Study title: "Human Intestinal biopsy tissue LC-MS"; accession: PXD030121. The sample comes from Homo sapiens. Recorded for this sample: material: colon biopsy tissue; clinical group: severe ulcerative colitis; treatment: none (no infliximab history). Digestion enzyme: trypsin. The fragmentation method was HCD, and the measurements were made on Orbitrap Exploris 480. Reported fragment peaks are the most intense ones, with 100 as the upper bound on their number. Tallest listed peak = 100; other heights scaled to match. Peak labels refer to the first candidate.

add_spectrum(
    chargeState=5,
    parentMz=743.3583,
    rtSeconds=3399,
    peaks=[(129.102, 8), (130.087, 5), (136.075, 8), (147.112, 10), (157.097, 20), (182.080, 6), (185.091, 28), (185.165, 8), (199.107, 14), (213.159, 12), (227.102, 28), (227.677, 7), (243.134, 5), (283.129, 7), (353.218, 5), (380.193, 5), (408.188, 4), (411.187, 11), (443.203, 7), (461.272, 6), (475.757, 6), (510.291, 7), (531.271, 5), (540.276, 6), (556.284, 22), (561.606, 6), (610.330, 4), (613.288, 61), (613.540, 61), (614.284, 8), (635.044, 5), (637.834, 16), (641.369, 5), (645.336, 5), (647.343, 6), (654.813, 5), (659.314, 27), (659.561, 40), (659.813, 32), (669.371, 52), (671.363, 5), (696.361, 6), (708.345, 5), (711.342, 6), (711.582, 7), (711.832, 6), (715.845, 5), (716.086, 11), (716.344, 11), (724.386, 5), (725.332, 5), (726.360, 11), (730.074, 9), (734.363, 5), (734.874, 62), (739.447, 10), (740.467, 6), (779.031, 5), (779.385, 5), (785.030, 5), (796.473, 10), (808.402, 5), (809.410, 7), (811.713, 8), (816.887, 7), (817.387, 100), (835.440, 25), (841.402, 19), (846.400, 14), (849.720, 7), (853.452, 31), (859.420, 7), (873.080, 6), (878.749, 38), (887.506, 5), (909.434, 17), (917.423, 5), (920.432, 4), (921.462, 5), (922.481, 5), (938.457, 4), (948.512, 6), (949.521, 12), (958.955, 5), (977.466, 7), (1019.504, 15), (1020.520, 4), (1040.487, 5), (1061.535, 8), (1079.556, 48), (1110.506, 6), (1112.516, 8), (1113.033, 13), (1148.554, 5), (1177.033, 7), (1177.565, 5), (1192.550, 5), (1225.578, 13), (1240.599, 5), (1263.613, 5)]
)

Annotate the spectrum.
y1 +K (147.112), y4 +SYL (510.291), y6 +AD (696.361), y7 +Y (859.420), y10 +GGH (1110.506), y15 2+ (816.887), y17 2+ +GQ (909.434), y18 2+ +V (958.955), y19 2+ +Y (1040.487), y21 2+ +GS (1112.516), y22 2+ +E (1177.033), y22 3+ (785.030), y23 2+ +P (1225.578), y24 3+ +S (846.400), y25 3+ +P (878.749), b4 (443.203), b5 +L (556.284), b6 +L (669.371), b8 +PS (853.452), b9 2+ +P (475.757), b10 +E (1079.556), b10 2+ (540.276), b12 +PS (1263.613), b16 2+ (817.387), b23 3+ (811.713), y1-H2O (129.102), y1-NH3 (130.087), y7-H2O (841.402), b8-H2O (835.440), b10-H2O (1061.535), b10-H2O 2+ (531.271), b16-H2O 2+ (808.402), internal-VG (157.097), internal-PS (185.091), internal-PE-CO (199.107), internal-PE (227.102), internal-PSPE (411.187), immonium Y (136.075)

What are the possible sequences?
SFAHLLPSPEPSPEGSYVGQHSQGLGGHYADSYLK (almost certain)

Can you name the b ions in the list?
b4, b5, b6, b8, b9, b10, b12, b16 and b23.